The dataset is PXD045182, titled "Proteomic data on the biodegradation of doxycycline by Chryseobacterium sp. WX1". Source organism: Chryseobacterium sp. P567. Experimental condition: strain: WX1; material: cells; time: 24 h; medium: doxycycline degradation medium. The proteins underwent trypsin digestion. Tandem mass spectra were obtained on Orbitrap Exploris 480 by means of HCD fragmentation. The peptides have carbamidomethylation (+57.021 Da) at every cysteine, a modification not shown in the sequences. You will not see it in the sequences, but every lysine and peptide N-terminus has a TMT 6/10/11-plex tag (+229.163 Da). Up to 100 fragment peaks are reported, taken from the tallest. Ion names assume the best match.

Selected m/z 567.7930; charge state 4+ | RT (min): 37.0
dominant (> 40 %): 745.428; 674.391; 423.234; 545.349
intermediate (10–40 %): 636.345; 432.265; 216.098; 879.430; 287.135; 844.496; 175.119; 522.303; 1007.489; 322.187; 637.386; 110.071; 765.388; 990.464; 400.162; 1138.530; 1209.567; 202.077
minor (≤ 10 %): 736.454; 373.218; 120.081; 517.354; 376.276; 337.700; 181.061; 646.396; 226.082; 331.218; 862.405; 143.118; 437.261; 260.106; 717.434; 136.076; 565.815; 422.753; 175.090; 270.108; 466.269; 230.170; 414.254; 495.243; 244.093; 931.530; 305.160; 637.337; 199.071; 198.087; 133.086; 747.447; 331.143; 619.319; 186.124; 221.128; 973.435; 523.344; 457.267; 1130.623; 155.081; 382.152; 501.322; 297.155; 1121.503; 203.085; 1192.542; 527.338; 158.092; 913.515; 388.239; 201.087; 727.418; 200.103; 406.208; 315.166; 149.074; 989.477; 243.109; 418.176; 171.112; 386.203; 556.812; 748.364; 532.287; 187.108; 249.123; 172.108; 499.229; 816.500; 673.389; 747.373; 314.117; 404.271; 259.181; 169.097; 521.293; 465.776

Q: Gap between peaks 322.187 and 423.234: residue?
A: gap=101.047; residue=threonine (T); residue mass=101.048

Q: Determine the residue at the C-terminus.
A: That is arginine (R).

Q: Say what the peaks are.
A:
m/z 175.119: y1 +R
m/z 322.187: y2 +F
m/z 423.234: y3 +T
m/z 522.303: y4 +V
m/z 636.345: y5 +N
m/z 765.388: y6 +E
m/z 879.430: y7 +N
m/z 1007.489: y8 +Q
m/z 1138.530: y9 +M
m/z 1209.567: y10 +A
m/z 862.405: y15²⁺
m/z 331.218: b1 +T
m/z 432.265: b2 +T
m/z 545.349: b3 +I
m/z 674.391: b4 +E
m/z 745.428: b5 +A
m/z 844.496: b6 +V
m/z 931.530: b7 +S
m/z 1130.623: b9 +QA
m/z 158.092: y1-NH3
m/z 305.160: y2-NH3
m/z 406.208: y3-NH3
m/z 619.319: y5-NH3
m/z 747.373: y6-H2O
m/z 748.364: y6-NH3
m/z 989.477: y8-H2O
m/z 990.464: y8-NH3
m/z 495.243: y8-H2O²⁺
m/z 1121.503: y9-NH3
m/z 1192.542: y10-NH3
m/z 414.254: b2-H2O
m/z 527.338: b3-H2O
m/z 727.418: b5-H2O
m/z 913.515: b7-H2O
m/z 404.271: a2
m/z 517.354: a3
m/z 646.396: a4
m/z 717.434: a5
m/z 816.500: a6
m/z 143.118: int(AV-CO)
m/z 169.097: int(VS-H2O)
m/z 171.112: int(AV)
m/z 172.108: int(QA-CO)
m/z 175.090: int(AM-CO)
m/z 187.108: int(VS)
m/z 198.087: int(SQ-H2O)
m/z 200.103: int(QA)
m/z 201.087: int(EA)
m/z 203.085: int(AM)
m/z 216.098: int(SQ)
m/z 221.128: int(TF-CO)
m/z 226.082: int(NE-H2O)
m/z 243.109: int(QN)
m/z 244.093: int(NE)
m/z 249.123: int(TF)
m/z 260.106: int(MQ)
m/z 287.135: int(SQA)
m/z 297.155: int(VSQ-H2O)
m/z 315.166: int(VSQ)
m/z 331.143: int(QAM)
m/z 386.203: int(AVSQ)
m/z 418.176: int(SQAM)
m/z 120.081: imm F
m/z 230.170: cleaved tag

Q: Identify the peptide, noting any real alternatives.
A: TTIEAVSQAMQNENVTFR
Probability: 99%